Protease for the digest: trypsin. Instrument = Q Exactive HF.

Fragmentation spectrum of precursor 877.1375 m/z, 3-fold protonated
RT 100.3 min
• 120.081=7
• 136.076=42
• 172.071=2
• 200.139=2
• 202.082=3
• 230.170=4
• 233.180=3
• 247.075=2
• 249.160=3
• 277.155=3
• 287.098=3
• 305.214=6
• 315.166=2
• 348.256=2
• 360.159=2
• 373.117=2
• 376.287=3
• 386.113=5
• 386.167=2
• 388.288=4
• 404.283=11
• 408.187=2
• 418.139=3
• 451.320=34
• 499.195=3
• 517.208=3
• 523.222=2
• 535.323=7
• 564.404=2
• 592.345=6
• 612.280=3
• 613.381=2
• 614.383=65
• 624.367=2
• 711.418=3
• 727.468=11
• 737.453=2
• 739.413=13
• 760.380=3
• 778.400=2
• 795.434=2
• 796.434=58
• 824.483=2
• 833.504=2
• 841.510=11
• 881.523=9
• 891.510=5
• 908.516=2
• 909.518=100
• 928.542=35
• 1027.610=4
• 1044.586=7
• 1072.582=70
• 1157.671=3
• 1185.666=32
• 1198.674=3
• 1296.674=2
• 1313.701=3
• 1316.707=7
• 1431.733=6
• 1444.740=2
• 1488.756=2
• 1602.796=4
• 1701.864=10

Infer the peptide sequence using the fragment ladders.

From precursor m/z 877.1375 and charge 3+, the neutral mass comes to 2628.391 Da.

The y series goes from the C-terminus, and its starting value is water plus a proton (19.018):
y1 451.320: +432.302 = K(+304.21)
y2 614.383: +163.063 = Y
y3 727.468: +113.085 = L/I
y4 841.510: +114.042 = N
y5 928.542: +87.032 = S
y6 1027.610: +99.068 = V
y8 1198.674: +171.064 = a gap that may be G + N (this step gives no order)
y9 1313.701: +115.027 = D
y10 1444.740: +131.039 = M
Last y ion to MH+: 1184.66 = a gap that this step does not resolve

b series, read from the N-terminus, starting from a proton (1.007):
b1 404.283: +403.276 = V with the terminal +304.21
b2 535.323: +131.040 = M
b3 592.345: +57.022 = G
b4 739.413: +147.068 = F
b5 796.434: +57.021 = G
b6 909.518: +113.084 = L/I
b7 1072.582: +163.064 = Y
b8 1185.666: +113.084 = L/I
b9 1316.707: +131.041 = M
b10 1431.733: +115.026 = D
b11 1488.756: +57.023 = G
b12 1602.796: +114.040 = N
b13 1701.864: +99.068 = V

[+304.2071]-VMGFGLYLMDGNVSNIYK[+304.2071], calculated mass 2628.394 Da, is the peptide that was matched. The masses do not tell L from I, so that choice is not read from the ladders.

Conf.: confident
Peak labels: b6 909.52, b7 1072.58, y2 614.38, b5 796.43, imm Y 136.08, y5 928.54, y1 451.32, b8 1185.67, b4 739.41, y3 727.47, y4 841.51, b1 404.28, b13 1701.86, a6 881.52, a7 1044.59, b9 1316.71, b2 535.32, imm F 120.08, b3 592.35, cleaved tag 305.21, b10 1431.73, b6-H2O 891.51, y6 1027.61, b12 1602.80, internal MDGN 418.14, internal LY 277.16, internal SN 202.08, a4 711.42, internal DGN 287.10, internal LY-CO 249.16, a8 1157.67, y9 1313.70, y8 1198.67, a1 376.29, internal DGNV 386.17, internal LMD 360.16, internal SNI 315.17, internal MD 247.08, b11 1488.76, y9-NH3 1296.67, internal GN 172.07, y10 1444.74, y4-NH3 824.48, internal YLMD 523.22